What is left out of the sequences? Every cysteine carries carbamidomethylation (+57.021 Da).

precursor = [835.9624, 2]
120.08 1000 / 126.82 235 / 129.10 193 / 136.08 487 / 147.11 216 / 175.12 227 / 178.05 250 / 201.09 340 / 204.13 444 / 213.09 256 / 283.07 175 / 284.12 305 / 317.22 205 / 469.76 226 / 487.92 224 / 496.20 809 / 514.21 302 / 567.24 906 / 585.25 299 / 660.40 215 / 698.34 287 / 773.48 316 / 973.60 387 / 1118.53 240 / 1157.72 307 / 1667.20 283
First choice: (pyro)-QTAETALSLLETLLGK
Posterior probability: 99%
Modified residues: cyclisation to pyroglutamate on the N-terminus
Monoisotopic mass: 1669.9138 Da
Bonds covered: 9 of 15
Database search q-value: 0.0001
Protein: Arginase (NEMVEDRAFT_v1g241846, A7RZV8)
Position in protein: 309-324
Annotated peaks: 129.10 y1-H2O+ | 147.11 y1+ | 201.09 int. AE | 204.13 y2+ | 213.09 b2+ | 284.12 b3+ | 317.22 y3+ | 496.20 b5-H2O+ | 514.21 b5+ | 567.24 b6-H2O+ | 585.25 b6+ | 698.34 b7+ | 773.48 y7+ | 973.60 y9+ | 1157.72 y11+

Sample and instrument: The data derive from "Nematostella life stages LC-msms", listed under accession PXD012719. The sample material stems from Nematostella vectensis. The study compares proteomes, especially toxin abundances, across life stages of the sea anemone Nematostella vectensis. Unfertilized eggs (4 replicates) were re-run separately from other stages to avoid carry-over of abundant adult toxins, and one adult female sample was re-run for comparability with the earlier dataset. The digestion used trypsin. Instrument = Q Exactive; fragmentation = HCD.